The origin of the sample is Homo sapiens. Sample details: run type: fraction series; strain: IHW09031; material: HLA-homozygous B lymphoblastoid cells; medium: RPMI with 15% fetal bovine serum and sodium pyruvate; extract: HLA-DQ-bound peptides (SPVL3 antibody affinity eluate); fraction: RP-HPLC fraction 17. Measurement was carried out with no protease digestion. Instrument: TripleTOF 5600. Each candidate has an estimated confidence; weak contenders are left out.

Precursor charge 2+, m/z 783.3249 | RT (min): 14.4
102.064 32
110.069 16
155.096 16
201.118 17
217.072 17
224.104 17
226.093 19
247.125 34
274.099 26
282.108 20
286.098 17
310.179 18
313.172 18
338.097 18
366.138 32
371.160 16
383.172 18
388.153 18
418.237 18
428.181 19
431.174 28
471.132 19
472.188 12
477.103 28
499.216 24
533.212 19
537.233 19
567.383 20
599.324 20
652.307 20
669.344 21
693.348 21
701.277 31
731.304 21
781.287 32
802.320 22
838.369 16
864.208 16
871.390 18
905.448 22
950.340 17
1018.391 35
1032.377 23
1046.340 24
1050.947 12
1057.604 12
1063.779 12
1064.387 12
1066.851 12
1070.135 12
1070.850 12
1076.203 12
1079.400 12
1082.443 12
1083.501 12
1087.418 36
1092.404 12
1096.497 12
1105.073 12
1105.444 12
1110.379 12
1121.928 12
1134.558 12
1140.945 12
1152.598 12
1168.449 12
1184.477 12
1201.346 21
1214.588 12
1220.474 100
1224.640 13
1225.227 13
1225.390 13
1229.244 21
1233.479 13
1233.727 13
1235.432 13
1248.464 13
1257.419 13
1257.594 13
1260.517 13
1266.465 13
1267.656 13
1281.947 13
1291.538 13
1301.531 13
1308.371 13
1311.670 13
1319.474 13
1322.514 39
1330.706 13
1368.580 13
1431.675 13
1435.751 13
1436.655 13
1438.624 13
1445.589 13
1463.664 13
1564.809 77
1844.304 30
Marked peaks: 247.125 [y(2)], 371.160 [b(4)], 499.216 [b(5)], 701.277 [b(7)], 802.320 [b(8)], 1018.391 [b(10)], 1105.444 [b(11)], 1220.474 [b(12)], 1319.474 [b(13)], 1087.418 [b(11)-H2O], 1301.531 [b(13)-H2O], 1291.538 [a(13)]
Candidate: APSDQSDTSESDVDL
Assignment confidence: 99%
Alternative assignments: none close
Modifications: none
Theoretical neutral mass: 1564.6377 Da
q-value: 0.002
Protein match: Interferon alpha/beta receptor 2 (IFNAR2, P48551)
Protein's organism: Homo sapiens
Order not fixed by the main ion series: A1-D4, S6-D7, S9-E10, D14-L15